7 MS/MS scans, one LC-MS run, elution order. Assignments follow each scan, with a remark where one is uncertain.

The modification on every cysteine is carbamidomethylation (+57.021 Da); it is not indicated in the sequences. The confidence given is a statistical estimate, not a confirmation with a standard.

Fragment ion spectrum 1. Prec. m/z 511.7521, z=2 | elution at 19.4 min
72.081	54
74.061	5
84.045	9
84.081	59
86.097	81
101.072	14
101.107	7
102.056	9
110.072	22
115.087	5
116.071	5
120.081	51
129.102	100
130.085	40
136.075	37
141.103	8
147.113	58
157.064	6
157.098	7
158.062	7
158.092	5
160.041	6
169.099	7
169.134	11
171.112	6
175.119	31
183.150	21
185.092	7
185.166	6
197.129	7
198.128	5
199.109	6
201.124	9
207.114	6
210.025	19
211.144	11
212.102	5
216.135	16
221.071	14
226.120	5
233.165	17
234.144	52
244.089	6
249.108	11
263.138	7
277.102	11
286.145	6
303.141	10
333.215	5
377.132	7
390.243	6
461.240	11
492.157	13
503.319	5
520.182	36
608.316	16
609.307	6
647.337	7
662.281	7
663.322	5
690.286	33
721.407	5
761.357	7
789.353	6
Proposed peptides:
* M[Oxidation]FQD[Dehydrated]IGVSK: moderate, 75%
Peak identities:
72.081	54 Imm-V
74.061	5 ?
84.045	9 Imm-Q-NH3
84.081	59 Imm-K-NH3
86.097	81 Imm-L/I
101.072	14 Imm-Q
101.107	7 Imm-K
102.056	9 ?
110.072	22 ?
115.087	5 ?
116.071	5 ?
120.081	51 Imm-F
129.102	100 y1-H2O
130.085	40 y1-NH3
136.075	37 ?
141.103	8 ?
147.113	58 y1
157.064	6 ?
157.098	7 int. GV
158.062	7 ?
158.092	5 ?
160.041	6 ?
169.099	7 ?
169.134	11 ?
171.112	6 int. IG
175.119	31 ?
183.150	21 ?
185.092	7 ?
185.166	6 ?
197.129	7 ?
198.128	5 ?
199.109	6 ?
201.124	9 ?
207.114	6 ?
210.025	19 ?
211.144	11 ?
212.102	5 ?
216.135	16 y2-H2O
221.071	14 ?
226.120	5 ?
233.165	17 ?
234.144	52 y2
244.089	6 ?
249.108	11 ?
263.138	7 ?
277.102	11 b2-H2O
286.145	6 ?
303.141	10 ?
333.215	5 y3
377.132	7 ?
390.243	6 ?
461.240	11 ?
492.157	13 ?
503.319	5 y5
520.182	36 b4
608.316	16 ?
609.307	6 ?
647.337	7 ?
662.281	7 ?
663.322	5 ?
690.286	33 b6
721.407	5 ?
761.357	7 ?
789.353	6 b7

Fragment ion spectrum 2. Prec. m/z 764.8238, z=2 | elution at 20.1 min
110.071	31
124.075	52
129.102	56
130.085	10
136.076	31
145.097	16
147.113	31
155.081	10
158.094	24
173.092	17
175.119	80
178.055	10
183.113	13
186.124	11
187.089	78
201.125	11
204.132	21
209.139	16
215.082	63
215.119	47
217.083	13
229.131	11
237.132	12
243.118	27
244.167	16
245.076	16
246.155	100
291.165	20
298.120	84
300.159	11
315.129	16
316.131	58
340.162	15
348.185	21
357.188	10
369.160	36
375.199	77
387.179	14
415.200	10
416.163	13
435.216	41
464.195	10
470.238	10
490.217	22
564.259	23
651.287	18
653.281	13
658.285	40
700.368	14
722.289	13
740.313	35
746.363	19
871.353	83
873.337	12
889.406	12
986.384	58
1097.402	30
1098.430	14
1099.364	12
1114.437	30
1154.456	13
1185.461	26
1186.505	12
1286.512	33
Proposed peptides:
* M[Oxidation]LT[Dehydrated]AQDMSYDEAR: weak, 45%
Peak identities:
110.071	31 ?
124.075	52 ?
129.102	56 ?
130.085	10 ?
136.076	31 Imm-Y
145.097	16 ?
147.113	31 ?
155.081	10 ?
158.094	24 y1-NH3
173.092	17 ?
175.119	80 y1
178.055	10 ?
183.113	13 ?
186.124	11 ?
187.089	78 ?
201.125	11 ?
204.132	21 ?
209.139	16 ?
215.082	63 ?
215.119	47 ?
217.083	13 ?
229.131	11 y2-NH3
237.132	12 ?
243.118	27 b2-H2O
244.167	16 ?
245.076	16 ?
246.155	100 y2
291.165	20 ?
298.120	84 ?
300.159	11 ?
315.129	16 int. AQD
316.131	58 ?
340.162	15 ?
348.185	21 ?
357.188	10 y3-H2O
369.160	36 ?
375.199	77 y3
387.179	14 ?
415.200	10 b4
416.163	13 ?
435.216	41 ?
464.195	10 ?
470.238	10 ?
490.217	22 y4
564.259	23 ?
651.287	18 ?
653.281	13 y5
658.285	40 b6
700.368	14 ?
722.289	13 ?
740.313	35 y6
746.363	19 ?
871.353	83 y7
873.337	12 ?
889.406	12 ?
986.384	58 y8
1097.402	30 y9-NH3
1098.430	14 ?
1099.364	12 ?
1114.437	30 y9
1154.456	13 b10
1185.461	26 y10
1186.505	12 ?
1286.512	33 ?

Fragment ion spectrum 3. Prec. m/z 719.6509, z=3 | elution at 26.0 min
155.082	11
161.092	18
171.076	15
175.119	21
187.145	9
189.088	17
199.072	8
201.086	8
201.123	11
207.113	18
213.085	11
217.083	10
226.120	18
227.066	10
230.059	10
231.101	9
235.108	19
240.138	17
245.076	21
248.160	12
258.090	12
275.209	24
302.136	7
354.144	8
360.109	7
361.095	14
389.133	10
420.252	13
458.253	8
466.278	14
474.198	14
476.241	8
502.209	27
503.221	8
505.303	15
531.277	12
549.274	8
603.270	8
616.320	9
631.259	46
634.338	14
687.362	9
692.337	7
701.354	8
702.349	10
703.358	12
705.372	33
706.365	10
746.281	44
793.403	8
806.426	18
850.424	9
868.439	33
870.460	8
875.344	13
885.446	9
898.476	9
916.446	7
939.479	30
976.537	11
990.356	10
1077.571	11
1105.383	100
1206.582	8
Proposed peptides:
* M[Oxidation]QMLED[Dehydrated]EDDLAYAETEKK: very weak, 15%
* M[Oxidation]QMLEDED[Dehydrated]DLAYAETEKK: very weak, 10%
* M[Oxidation]QMLEDEDD[Dehydrated]LAYAETEKK: very weak, 10%
* M[Oxidation]QMLE[Dehydrated]DEDDLAYAETEKK: very weak, 10%
Same sequence; the site is what is uncertain.
Peak identities (first sequence):
155.082	11 ?
161.092	18 ?
171.076	15 ?
175.119	21 ?
187.145	9 ?
189.088	17 ?
199.072	8 int. ED[Dehydrated]-CO
201.086	8 int. AE
201.123	11 ?
207.113	18 int. AY-CO
213.085	11 ?
217.083	10 int. ED-CO
226.120	18 ?
227.066	10 int. ED[Dehydrated]
230.059	10 ?
231.101	9 ?
235.108	19 int. AY
240.138	17 ?
245.076	21 int. ED
248.160	12 ?
258.090	12 b2-H2O
275.209	24 y2
302.136	7 int. AET
354.144	8 ?
360.109	7 ?
361.095	14 ?
389.133	10 b3-H2O
420.252	13 ?
458.253	8 ?
466.278	14 ?
474.198	14 ?
476.241	8 ?
502.209	27 b4-H2O
503.221	8 ?
505.303	15 y4
531.277	12 ?
549.274	8 ?
603.270	8 ?
616.320	9 y5-H2O
631.259	46 b5-H2O
634.338	14 y5
687.362	9 y6-H2O
692.337	7 ?
701.354	8 ?
702.349	10 ?
703.358	12 ?
705.372	33 y6
706.365	10 ?
746.281	44 b6
793.403	8 ?
806.426	18 ?
850.424	9 y7-H2O
868.439	33 y7
870.460	8 ?
875.344	13 b7
885.446	9 ?
898.476	9 ?
916.446	7 ?
939.479	30 y8
976.537	11 ?
990.356	10 b8
1077.571	11 ?
1105.383	100 b9
1206.582	8 ?

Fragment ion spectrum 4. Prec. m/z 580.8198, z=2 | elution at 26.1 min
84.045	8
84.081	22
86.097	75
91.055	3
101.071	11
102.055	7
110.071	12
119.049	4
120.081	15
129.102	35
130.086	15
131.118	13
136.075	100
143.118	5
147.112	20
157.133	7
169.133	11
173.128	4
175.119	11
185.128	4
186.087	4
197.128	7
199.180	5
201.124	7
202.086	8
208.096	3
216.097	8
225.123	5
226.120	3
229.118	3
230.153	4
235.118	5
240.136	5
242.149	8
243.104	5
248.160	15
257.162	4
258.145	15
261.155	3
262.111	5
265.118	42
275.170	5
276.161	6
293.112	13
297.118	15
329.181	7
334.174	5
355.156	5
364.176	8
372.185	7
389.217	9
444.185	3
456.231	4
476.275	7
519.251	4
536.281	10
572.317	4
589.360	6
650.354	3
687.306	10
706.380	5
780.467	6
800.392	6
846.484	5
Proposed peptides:
* [Glu->pyro-Glu]-EGQFKDIITK: moderate, 70%
Peak identities:
84.045	8 a1
84.081	22 Imm-K-NH3
86.097	75 Imm-L/I
91.055	3 ?
101.071	11 Imm-Q
102.055	7 Imm-E
110.071	12 ?
119.049	4 ?
120.081	15 Imm-F
129.102	35 y1-H2O
130.086	15 y1-NH3
131.118	13 ?
136.075	100 ?
143.118	5 ?
147.112	20 y1
157.133	7 ?
169.133	11 ?
173.128	4 ?
175.119	11 ?
185.128	4 ?
186.087	4 ?
197.128	7 ?
199.180	5 ?
201.124	7 ?
202.086	8 ?
208.096	3 ?
216.097	8 ?
225.123	5 ?
226.120	3 ?
229.118	3 ?
230.153	4 y2-H2O
235.118	5 ?
240.136	5 ?
242.149	8 ?
243.104	5 ?
248.160	15 y2
257.162	4 ?
258.145	15 ?
261.155	3 ?
262.111	5 ?
265.118	42 ?
275.170	5 ?
276.161	6 ?
293.112	13 ?
297.118	15 b3
329.181	7 ?
334.174	5 ?
355.156	5 ?
364.176	8 ?
372.185	7 ?
389.217	9 ?
444.185	3 b4
456.231	4 ?
476.275	7 ?
519.251	4 int. QFKD
536.281	10 ?
572.317	4 ?
589.360	6 y5
650.354	3 ?
687.306	10 b6
706.380	5 ?
780.467	6 ?
800.392	6 b7
846.484	5 ?

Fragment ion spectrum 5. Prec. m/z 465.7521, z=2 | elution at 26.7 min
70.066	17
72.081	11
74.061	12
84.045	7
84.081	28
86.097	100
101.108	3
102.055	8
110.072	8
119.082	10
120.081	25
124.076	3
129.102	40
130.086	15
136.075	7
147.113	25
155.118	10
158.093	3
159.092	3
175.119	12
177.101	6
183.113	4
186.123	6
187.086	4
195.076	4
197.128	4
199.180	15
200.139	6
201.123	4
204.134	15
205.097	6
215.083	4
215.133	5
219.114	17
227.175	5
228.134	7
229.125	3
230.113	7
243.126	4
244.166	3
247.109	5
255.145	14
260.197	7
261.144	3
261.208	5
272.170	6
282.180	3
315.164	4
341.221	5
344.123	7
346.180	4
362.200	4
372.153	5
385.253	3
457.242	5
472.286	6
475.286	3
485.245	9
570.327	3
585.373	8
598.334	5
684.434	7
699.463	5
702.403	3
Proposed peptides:
* M[Oxidation]LE[Dehydrated]ILEGK: moderate, 80%
* M[Oxidation]LEILE[Dehydrated]GK: very weak, 5%
Same sequence; the site is what is uncertain.
Peak identities (first sequence):
70.066	17 ?
72.081	11 ?
74.061	12 ?
84.045	7 Imm-E-H2O
84.081	28 Imm-K-NH3
86.097	100 Imm-L/I
101.108	3 Imm-K
102.055	8 Imm-E
110.072	8 ?
119.082	10 ?
120.081	25 ?
124.076	3 ?
129.102	40 y1-H2O
130.086	15 y1-NH3
136.075	7 ?
147.113	25 y1
155.118	10 ?
158.093	3 ?
159.092	3 ?
175.119	12 ?
177.101	6 ?
183.113	4 ?
186.123	6 y2-H2O
187.086	4 ?
195.076	4 ?
197.128	4 b2-CH4SO
199.180	15 ?
200.139	6 ?
201.123	4 ?
204.134	15 y2
205.097	6 ?
215.083	4 ?
215.133	5 ?
219.114	17 ?
227.175	5 ?
228.134	7 ?
229.125	3 ?
230.113	7 ?
243.126	4 ?
244.166	3 ?
247.109	5 ?
255.145	14 ?
260.197	7 ?
261.144	3 ?
261.208	5 ?
272.170	6 ?
282.180	3 ?
315.164	4 y3-H2O
341.221	5 ?
344.123	7 ?
346.180	4 ?
362.200	4 ?
372.153	5 b3
385.253	3 ?
457.242	5 parent-NH3²⁺
472.286	6 ?
475.286	3 ?
485.245	9 b4
570.327	3 ?
585.373	8 ?
598.334	5 b5
684.434	7 ?
699.463	5 ?
702.403	3 ?

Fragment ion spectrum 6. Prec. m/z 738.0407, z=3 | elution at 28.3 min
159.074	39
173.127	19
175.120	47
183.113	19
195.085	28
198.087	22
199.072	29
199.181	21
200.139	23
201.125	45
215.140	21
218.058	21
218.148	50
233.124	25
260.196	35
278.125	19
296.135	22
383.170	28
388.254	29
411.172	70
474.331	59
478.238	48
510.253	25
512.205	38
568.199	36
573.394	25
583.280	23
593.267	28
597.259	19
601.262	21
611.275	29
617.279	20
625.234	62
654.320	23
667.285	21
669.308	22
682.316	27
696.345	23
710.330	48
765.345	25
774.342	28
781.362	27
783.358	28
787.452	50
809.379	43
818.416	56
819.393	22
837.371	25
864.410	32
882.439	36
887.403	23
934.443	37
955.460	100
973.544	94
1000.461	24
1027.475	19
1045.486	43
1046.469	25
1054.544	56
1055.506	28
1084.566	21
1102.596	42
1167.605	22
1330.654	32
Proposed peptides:
* TGISEGHTVYIVHD[Dehydrated]GFEGLAK: weak, 55%
* TGISEGHTVYIVHDGFE[Dehydrated]GLAK: very weak, 30%
Same sequence; the site is what is uncertain.
Peak identities (first sequence):
159.074	39 b2
173.127	19 ?
175.120	47 ?
183.113	19 ?
195.085	28 ?
198.087	22 ?
199.072	29 ?
199.181	21 ?
200.139	23 y2-H2O
201.125	45 y2-NH3
215.140	21 ?
218.058	21 ?
218.148	50 y2
233.124	25 ?
260.196	35 ?
278.125	19 int. GHT-H2O
296.135	22 int. GHT
383.170	28 ?
388.254	29 y4
411.172	70 ?
474.331	59 ?
478.238	48 y9²⁺
510.253	25 ?
512.205	38 ?
568.199	36 ?
573.394	25 ?
583.280	23 ?
593.267	28 ?
597.259	19 ?
601.262	21 ?
611.275	29 ?
617.279	20 ?
625.234	62 ?
654.320	23 a7
667.285	21 ?
669.308	22 ?
682.316	27 b7
696.345	23 ?
710.330	48 ?
765.345	25 b8-H2O
774.342	28 ?
781.362	27 ?
783.358	28 b8
787.452	50 ?
809.379	43 ?
818.416	56 y8
819.393	22 ?
837.371	25 ?
864.410	32 b9-H2O
882.439	36 b9
887.403	23 ?
934.443	37 ?
955.460	100 y9
973.544	94 ?
1000.461	24 ?
1027.475	19 b10-H2O
1045.486	43 b10
1046.469	25 ?
1054.544	56 y10
1055.506	28 ?
1084.566	21 ?
1102.596	42 ?
1167.605	22 y11
1330.654	32 y12

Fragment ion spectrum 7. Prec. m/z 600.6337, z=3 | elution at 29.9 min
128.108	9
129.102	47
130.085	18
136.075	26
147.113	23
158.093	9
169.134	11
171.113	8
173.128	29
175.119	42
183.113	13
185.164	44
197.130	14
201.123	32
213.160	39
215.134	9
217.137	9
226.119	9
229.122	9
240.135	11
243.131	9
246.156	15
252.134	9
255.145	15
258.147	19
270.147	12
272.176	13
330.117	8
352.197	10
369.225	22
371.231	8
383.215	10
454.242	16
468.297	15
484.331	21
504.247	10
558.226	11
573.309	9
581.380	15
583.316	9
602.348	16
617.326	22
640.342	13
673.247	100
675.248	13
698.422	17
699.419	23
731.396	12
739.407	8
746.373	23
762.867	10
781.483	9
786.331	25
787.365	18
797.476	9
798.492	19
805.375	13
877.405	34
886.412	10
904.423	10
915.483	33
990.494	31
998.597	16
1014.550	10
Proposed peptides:
* M[Oxidation]LD[Dehydrated]AEDIVGTLRPDEK: very weak, 20%
* M[Oxidation]LDAED[Dehydrated]IVGTLRPDEK: very weak, 10%
* M[Oxidation]LDAE[Dehydrated]DIVGTLRPDEK: very weak, 10%
Same sequence; the site is what is uncertain.
Peak identities (first sequence):
128.108	9 ?
129.102	47 y1-H2O
130.085	18 y1-NH3
136.075	26 ?
147.113	23 y1
158.093	9 ?
169.134	11 ?
171.113	8 ?
173.128	29 ?
175.119	42 ?
183.113	13 ?
185.164	44 ?
197.130	14 ?
201.123	32 ?
213.160	39 ?
215.134	9 ?
217.137	9 ?
226.119	9 ?
229.122	9 ?
240.135	11 ?
243.131	9 ?
246.156	15 ?
252.134	9 ?
255.145	15 ?
258.147	19 y2-H2O
270.147	12 ?
272.176	13 ?
330.117	8 ?
352.197	10 ?
369.225	22 ?
371.231	8 ?
383.215	10 ?
454.242	16 ?
468.297	15 ?
484.331	21 ?
504.247	10 ?
558.226	11 b5
573.309	9 ?
581.380	15 ?
583.316	9 ?
602.348	16 ?
617.326	22 ?
640.342	13 ?
673.247	100 b6
675.248	13 ?
698.422	17 ?
699.419	23 ?
731.396	12 ?
739.407	8 y6-H2O
746.373	23 ?
762.867	10 b14²⁺
781.483	9 ?
786.331	25 b7
787.365	18 ?
797.476	9 ?
798.492	19 ?
805.375	13 ?
877.405	34 ?
886.412	10 ?
904.423	10 ?
915.483	33 y8
990.494	31 ?
998.597	16 ?
1014.550	10 y9

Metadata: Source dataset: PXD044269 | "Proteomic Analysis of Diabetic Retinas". The material is from Mus musculus. The study asks how diabetes changes the retinal proteome and O-glycoproteome in mice. Retinas from streptozotocin-induced diabetic and vehicle-treated control mice were taken 12 weeks after injection and analysed by global GeLC-MS/MS proteomics, with a separate O-glycan enriched workflow. Sample conditions: strain: C57BL/6J; material: retina; extract: global proteome (no glycan enrichment). Digestion of the proteins employed trypsin. Instrument used: LTQ Orbitrap Velos. Fragmentation used: HCD.